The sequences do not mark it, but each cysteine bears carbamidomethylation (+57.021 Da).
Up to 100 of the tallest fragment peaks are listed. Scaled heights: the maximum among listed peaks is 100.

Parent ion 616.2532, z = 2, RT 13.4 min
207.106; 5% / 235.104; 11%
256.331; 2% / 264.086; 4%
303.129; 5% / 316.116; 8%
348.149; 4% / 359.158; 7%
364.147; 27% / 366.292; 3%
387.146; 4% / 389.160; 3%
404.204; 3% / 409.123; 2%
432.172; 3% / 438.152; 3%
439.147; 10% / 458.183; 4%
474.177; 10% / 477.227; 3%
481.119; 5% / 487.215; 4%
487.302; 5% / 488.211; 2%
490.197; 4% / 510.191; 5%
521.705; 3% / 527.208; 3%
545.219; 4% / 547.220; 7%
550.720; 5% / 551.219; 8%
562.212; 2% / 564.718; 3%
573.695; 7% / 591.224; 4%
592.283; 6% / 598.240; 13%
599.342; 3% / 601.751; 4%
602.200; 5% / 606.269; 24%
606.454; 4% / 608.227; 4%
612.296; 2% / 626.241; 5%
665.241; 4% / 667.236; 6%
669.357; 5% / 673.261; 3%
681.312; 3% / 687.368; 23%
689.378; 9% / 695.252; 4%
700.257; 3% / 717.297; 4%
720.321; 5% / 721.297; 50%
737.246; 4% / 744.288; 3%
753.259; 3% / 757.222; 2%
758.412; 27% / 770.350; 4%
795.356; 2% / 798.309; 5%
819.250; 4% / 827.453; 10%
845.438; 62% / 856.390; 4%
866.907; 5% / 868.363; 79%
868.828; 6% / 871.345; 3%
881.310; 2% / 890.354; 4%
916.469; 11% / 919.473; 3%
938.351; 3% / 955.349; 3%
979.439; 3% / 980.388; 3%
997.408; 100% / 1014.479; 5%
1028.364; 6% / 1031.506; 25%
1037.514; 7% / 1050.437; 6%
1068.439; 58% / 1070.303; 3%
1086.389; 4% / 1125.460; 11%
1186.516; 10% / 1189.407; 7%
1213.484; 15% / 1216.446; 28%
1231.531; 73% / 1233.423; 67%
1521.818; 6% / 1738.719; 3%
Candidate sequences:
1. YAEFDESGEGK, 0.99
Molecular formula: C53H74N12O22
Mass error: -9.9 ppm
Bond coverage: 6 of 10
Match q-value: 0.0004
Species: Periconia digitata
Specificity: one end was not made by the enzyme
Peak annotations: y_9 997.41; y_8 868.36; y_10 1068.44; y_7 721.30; b_3 364.15; y_6 606.27; b_2 235.10; y_10-H2O 1050.44; b_5 626.24; y_9-H2O++ 490.20; b_5-H2O 608.23; y_5 477.23

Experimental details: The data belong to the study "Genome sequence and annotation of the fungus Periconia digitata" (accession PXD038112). Sample species: Periconia digitata. Digest: trypsin. What were the spectra measured on? timsTOF Pro.